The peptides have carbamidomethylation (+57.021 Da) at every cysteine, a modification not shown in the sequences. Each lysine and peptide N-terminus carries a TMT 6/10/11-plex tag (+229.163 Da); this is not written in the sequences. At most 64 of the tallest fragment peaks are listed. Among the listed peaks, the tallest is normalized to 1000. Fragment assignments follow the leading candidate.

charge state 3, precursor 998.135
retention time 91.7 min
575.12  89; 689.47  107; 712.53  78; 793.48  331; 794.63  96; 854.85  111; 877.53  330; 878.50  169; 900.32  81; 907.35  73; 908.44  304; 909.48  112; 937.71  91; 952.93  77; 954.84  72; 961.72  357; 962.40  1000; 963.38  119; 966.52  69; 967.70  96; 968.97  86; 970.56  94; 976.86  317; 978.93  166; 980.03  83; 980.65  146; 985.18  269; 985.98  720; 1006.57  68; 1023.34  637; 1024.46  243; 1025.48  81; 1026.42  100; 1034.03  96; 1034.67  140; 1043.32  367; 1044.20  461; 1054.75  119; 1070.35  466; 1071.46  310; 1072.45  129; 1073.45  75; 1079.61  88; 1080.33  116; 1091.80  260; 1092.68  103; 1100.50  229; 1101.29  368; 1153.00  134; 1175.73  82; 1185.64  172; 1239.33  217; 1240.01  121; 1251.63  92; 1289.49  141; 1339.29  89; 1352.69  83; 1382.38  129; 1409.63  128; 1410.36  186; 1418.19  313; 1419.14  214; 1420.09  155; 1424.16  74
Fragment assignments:
| m/z | ion |
|---|---|
| 962.40 | b16++ |
| 1023.34 | b7+ |
| 1070.35 | y9+ |
| 1043.32 | b17++ or y19++ |
| 793.48 | b5+ |
| 877.53 | y16++ |
| 1071.46 | y9+ isotope |
| 908.44 | b6+ |
| 1024.46 | b7+ isotope |
| 1100.50 | y20++ |
| 1239.33 | b9+ |
| 1185.64 | y10+ |
| 1289.49 | y23++ |
| 1153.00 | b19++ |
| 1409.63 | b24++ |
| 909.48 | b6+ isotope |
| 854.85 | b14++ |
| 794.63 | b5+ isotope |
| 575.12 | y5+ |
| 1352.69 | b23++ |
| 952.93 | b16-H2O++ |
| 907.35 | y8+ |
Candidate: SVYVDDDSEAAGNRVDYAFNTNANR
Estimated probability: 99%
Mods: only the fixed ones; Matched intensity: 45%; Bonds covered: 13 of 24; Residues the ladder does not order: S1-V2, Y3-D5, S8-E9, A10-R14, A18-F19, T21-A23

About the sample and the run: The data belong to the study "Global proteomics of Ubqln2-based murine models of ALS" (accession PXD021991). Organisms in this study: Homo sapiens and Mus musculus. Sample conditions: material: hippocampus; tmt channels: Ubqln2 knockout and wild type littermates mixed; method: TMT10-plex SPS-MS3, Orbitrap Fusion; fraction: 9. Digestion was done with trypsin. Acquired with CID fragmentation. The fragment scans are low resolution (about ±0.5 m/z).